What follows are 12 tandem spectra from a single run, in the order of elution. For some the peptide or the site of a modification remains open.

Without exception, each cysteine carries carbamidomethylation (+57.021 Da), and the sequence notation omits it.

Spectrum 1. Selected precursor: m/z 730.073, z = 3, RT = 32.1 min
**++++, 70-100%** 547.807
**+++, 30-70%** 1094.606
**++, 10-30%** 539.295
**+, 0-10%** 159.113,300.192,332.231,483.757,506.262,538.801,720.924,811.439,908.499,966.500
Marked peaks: none made
Interpretation: none found

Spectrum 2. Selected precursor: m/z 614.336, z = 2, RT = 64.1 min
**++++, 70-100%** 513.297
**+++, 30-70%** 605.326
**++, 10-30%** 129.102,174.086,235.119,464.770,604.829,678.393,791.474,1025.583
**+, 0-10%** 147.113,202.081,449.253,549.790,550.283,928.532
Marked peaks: 147.11 is y1 +K | 678.39 is y5 | 791.47 is y6 +L | 928.53 is y7 +H | 464.77 is y7²⁺ | 1025.58 is y8 +P | 513.30 is y8²⁺ | 202.08 is b2 +NS | 129.10 is y1-H2O | 174.09 is a2 | 604.83 is parent-H2O²⁺ | 605.33 is parent-NH3²⁺ | 235.12 is int. PH
Interpretation: NSPHLEVFRK via the M+1 peak
Match probability: 99%
Competing matches: none
Monoisotopic mass: 1225.6568 Da | Share of listed intensity explained: 96% | Residues whose order the peaks leave open: N1-S2, E6-R9

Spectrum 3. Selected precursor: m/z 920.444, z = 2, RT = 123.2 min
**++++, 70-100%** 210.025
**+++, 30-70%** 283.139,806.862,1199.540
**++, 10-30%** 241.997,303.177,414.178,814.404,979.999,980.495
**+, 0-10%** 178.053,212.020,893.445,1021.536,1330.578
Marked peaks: 303.18 is y2 +QR | 814.40 is y7 | 1199.54 is y11 | 1330.58 is y12 +M | 806.86 is y15²⁺ +PGQ | 283.14 is int. PGQ | 414.18 is int. PGQM
Interpretation: LLPGQMPGCAPGIEDQR via the M+1 peak
Match probability: 85%
Competing matches: none
Monoisotopic mass: 1837.8815 Da | Share of listed intensity explained: 49% | Residues whose order the peaks leave open: P3-Q5, P7-A10, P11-D15, Q16-R17

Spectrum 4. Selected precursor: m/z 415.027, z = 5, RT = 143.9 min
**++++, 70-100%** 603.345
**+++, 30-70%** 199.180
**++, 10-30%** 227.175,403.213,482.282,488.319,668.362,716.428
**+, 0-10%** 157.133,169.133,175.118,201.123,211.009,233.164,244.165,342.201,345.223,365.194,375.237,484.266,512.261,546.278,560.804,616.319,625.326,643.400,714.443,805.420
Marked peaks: 175.12 is y1 +R | 345.22 is y3 +GI | 482.28 is y4 +H | 668.36 is y5 +W | 805.42 is y6 +H | 403.21 is y6²⁺ | 560.80 is y9²⁺ +TTI | 625.33 is y10²⁺ +E | 512.26 is b4 | 616.32 is y10-H2O²⁺ | 233.16 is a2 | 484.27 is a4 | 365.19 is int. INH
Interpretation: FINHLPVETTIHWHGIR via the M+1 peak
Match probability: 99%
Competing matches: none
Monoisotopic mass: 2069.0959 Da | Share of listed intensity explained: 28% | Residues whose order the peaks leave open: F1-H4, L5-V7, T9-I11, G15-I16

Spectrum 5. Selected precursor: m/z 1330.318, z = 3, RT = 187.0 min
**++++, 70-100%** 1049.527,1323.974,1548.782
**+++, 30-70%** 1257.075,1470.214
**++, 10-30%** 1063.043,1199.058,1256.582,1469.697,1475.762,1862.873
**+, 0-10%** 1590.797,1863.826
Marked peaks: 1049.53 is y10 | 1475.76 is y14 | 1590.80 is y15 +D | 1063.04 is y20²⁺ | 1862.87 is b15 | 1199.06 is b20²⁺ | 1256.58 is b21²⁺ +D | 1469.70 is b25²⁺ | 1323.97 is parent-NH3³⁺ | 1257.08 is b21²⁺ iso1
Interpretation: MQEHAERFETEIVFDHINAVDLANKPFTLQGDSGK via the M+2 peak
Match probability: 60%
Competing matches: none

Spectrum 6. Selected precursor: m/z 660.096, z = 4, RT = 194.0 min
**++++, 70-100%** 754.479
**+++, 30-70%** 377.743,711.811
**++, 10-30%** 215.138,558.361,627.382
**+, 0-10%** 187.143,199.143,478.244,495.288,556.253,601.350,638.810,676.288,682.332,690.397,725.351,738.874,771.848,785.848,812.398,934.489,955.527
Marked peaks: 558.36 is y5 | 754.48 is y7 +PV | 377.74 is y7²⁺ | 215.14 is b2 +IT | 187.14 is a2 | 199.14 is int. VV | 556.25 is int. PGCAGI
Interpretation: ITPGCAGIWSDAHAQAFVPVVQAIK via the M+1 peak
Match probability: 55%
Competing matches: none

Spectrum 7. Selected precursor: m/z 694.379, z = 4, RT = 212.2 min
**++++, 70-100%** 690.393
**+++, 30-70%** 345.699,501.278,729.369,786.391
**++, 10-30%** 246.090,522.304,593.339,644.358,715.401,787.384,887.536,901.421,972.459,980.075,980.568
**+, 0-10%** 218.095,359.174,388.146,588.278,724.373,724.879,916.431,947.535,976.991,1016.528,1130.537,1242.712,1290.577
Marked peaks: 522.30 is y4 | 593.34 is y5 +A | 690.39 is y6 +P | 345.70 is y6²⁺ | 947.54 is y9 +SGI | 1242.71 is y12 +PVV | 976.99 is b19-NH3²⁺
Interpretation: QMLLDAHAADIIHTPVVSGIPASFLR via the M+2 peak
Match probability: 60%
Competing matches: none

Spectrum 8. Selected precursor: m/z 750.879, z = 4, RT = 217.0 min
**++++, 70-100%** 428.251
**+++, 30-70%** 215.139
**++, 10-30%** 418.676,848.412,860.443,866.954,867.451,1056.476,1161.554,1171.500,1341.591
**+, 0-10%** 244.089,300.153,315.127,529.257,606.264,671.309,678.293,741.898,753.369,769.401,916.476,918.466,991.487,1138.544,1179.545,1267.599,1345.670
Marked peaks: 428.25 is y4 | 753.37 is y7 +MGH | 1056.48 is y10 +SSE | 1171.50 is y11 +D | 1341.59 is y13 +GL | 671.31 is y13²⁺ | 215.14 is b2 +TL | 529.26 is b5 +DQA | 315.13 is int. DQA
Interpretation: TLDQALPFRDAFIAVGLDSSEMGHPPSK via the M+1 peak
Match probability: 75%
Competing matches: TLDQALPFREAFVAVGLDSSEMGHPPSK via the M+1 peak - 15%

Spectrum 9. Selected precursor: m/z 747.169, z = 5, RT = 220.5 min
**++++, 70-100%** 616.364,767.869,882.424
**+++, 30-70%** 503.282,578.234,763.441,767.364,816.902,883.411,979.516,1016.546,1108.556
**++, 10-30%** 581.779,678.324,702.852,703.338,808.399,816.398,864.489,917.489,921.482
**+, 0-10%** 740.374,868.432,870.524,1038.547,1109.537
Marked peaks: 503.28 is y4 | 616.36 is y5 +I | 763.44 is y6 +F | 864.49 is y7 +T | 979.52 is y8 +D | 1108.56 is y9 +E | 882.42 is b16²⁺ | 740.37 is y13-NH3²⁺
Interpretation: VMPSISHFHLGADIEEVQGQGSSTLEDTFIDQLK via the M+3 peak
Match probability: 60%
Competing matches: none

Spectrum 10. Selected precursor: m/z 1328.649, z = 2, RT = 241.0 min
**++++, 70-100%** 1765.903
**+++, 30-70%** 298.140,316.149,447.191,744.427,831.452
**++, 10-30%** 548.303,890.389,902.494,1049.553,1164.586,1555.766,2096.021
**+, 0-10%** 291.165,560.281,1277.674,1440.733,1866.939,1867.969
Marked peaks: 291.17 is y3 +GSK | 548.30 is y6 +SGL | 744.43 is y8 +PV | 831.45 is y9 +S | 902.49 is y10 +A | 1049.55 is y11 +F | 1164.59 is y12 +D | 1277.67 is y13 +L | 1440.73 is y14 +Y | 1555.77 is y15 +D | 1765.90 is y17 +PI | 1866.94 is y18 +T | 2096.02 is y20 +DN | 316.15 is b3 +DTV | 447.19 is b4 +M | 560.28 is b5 +I | 890.39 is b8 +DNT | 298.14 is b3-H2O
Interpretation: DTVMIDNTPIDYLDFASPVSGLGSK via the M+1 peak
Match probability: 99%
Competing matches: none
Monoisotopic mass: 2654.2785 Da | Share of listed intensity explained: 99% | Residues whose order the peaks leave open: D1-V3, D6-N7, P9-I10, P18-V19, S20-L22, G23-K25

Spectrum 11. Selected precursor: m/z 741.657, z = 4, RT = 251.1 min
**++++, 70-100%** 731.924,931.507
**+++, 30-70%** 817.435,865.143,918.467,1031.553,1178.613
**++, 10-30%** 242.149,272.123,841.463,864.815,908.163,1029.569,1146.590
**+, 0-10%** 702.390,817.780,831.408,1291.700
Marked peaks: 702.39 is y6 | 817.44 is y7 +D | 918.47 is y8 +T | 1031.55 is y9 +L | 1178.61 is y10 +F | 1291.70 is y11 +I | 864.82 is y24³⁺ | 931.51 is y26³⁺ +AE | 242.15 is b3 +AVA | 272.12 is int. AEA | 865.14 is y24³⁺ iso1
Interpretation: AVAEAAGGSFKDIVKLNIFLTDLSHFAK via the M+1 peak
Match probability: 90%
Competing matches: none
Monoisotopic mass: 2961.5964 Da | Share of listed intensity explained: 66% | Residues whose order the peaks leave open: A1-V2, A5-N17, L23-K28

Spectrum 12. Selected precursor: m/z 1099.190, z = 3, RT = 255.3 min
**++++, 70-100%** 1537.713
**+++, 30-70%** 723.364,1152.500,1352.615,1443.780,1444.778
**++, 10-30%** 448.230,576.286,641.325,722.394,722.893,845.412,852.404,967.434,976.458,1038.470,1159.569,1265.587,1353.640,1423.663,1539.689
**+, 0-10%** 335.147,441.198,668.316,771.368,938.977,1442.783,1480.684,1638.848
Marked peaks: 335.15 is y2 +CR | 448.23 is y3 +I | 576.29 is y5 +GA | 723.36 is y6 +F | 852.40 is y7 +E | 967.43 is y8 +D | 1038.47 is y9 +A | 1152.50 is y10 +N | 1265.59 is y11 +L | 1352.62 is y12 +S | 1423.66 is y13 +A | 1480.68 is y14 +G | 1537.71 is y15 +G | 1159.57 is y23²⁺ | 641.33 is b7 | 845.41 is b9 +FG | 976.46 is b10 +M | 668.32 is y12-NH3²⁺ | 771.37 is b8-NH3 | 441.20 is int. PDID
Interpretation: AANAAELFGMPDIDGGLIGGASLNADEFGAICR via the M+2 peak
Match probability: 99%
Competing matches: none
Monoisotopic mass: 3292.5493 Da | Share of listed intensity explained: 66% | Residues whose order the peaks leave open: A1-L7, F8-G9, P11-I18, G29-A30, C32-R33

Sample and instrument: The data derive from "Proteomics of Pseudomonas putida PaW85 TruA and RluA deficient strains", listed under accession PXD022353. Sample source (organism): Pseudomonas putida KT2440. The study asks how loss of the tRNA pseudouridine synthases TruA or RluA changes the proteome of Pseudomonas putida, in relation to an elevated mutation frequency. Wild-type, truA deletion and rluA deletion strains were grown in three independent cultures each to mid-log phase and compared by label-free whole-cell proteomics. Experimental condition: strain: PaW85 (KT2440 isogenic); material: whole cells; genotype: wild type; medium: M9 glucose + casamino acids; time: mid-log phase. The digest was prepared with trypsin. Instrument for these spectra: LTQ Orbitrap XL.